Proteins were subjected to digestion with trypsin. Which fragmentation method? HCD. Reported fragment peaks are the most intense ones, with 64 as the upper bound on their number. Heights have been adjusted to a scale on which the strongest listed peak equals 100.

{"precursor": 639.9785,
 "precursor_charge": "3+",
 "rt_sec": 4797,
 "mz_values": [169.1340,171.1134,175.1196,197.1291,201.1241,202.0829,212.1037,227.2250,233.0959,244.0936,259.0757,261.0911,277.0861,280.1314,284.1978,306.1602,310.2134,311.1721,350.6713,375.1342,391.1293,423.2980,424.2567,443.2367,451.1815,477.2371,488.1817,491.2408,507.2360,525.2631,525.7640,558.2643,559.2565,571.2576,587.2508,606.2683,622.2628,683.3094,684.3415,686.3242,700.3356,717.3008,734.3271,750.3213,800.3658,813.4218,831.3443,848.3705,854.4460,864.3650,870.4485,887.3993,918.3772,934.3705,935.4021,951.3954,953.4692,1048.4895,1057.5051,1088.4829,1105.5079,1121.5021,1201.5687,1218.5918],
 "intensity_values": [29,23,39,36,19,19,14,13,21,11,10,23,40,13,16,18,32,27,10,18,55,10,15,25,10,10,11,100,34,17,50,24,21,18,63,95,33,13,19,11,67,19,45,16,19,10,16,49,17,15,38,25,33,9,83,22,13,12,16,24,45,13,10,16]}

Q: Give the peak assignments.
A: y1 +R at 175.1196; y2 +M at 306.1602; y4 +GQ at 491.2408; y5 +N(deam) at 606.2683; y6 +Q at 734.3271; y7 +N at 848.3705; y8 +S at 935.4021; y9 +L at 1048.4895; y10 +G at 1105.5079; y11 +L at 1218.5918; b2 +M(ox)E at 277.0861; b3 +N at 391.1293; b4 +P at 488.1817; b5 +V at 587.2508; b6 +I at 700.3356; b7 +L at 813.4218; b8 +G at 870.4485; y6-NH3 at 717.3008; y7-NH3 at 831.3443; y8-NH3 at 918.3772; y10-NH3 at 1088.4829; y11-NH3 at 1201.5687; b2-H2O at 259.0757; b6-NH3 at 683.3094; a5 at 559.2565; int PV-CO at 169.1340; int LG at 171.1134; int PV at 197.1291; int LS at 201.1241; int SN at 202.0829; int NP at 212.1037; int EN at 244.0936; int ILG at 284.1978; int PVI at 310.2134; int NPV at 311.1721; int PVIL at 423.2980; int NPVI at 424.2567

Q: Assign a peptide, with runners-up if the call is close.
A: M(ox)ENPVILGLSNQN(deam)GQMR, probability 0.99

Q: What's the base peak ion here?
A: You are looking at y4 at m/z 491.2408, which corresponds to the last 4 residues (GQMR), charge 1+.

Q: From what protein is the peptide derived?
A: Probable ATP-dependent RNA helicase DDX6 (ddx6, A0AC58HUN9), residues 6 to 22.

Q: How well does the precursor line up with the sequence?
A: Theory gives m/z 639.9768; the error is then +2.7 ppm.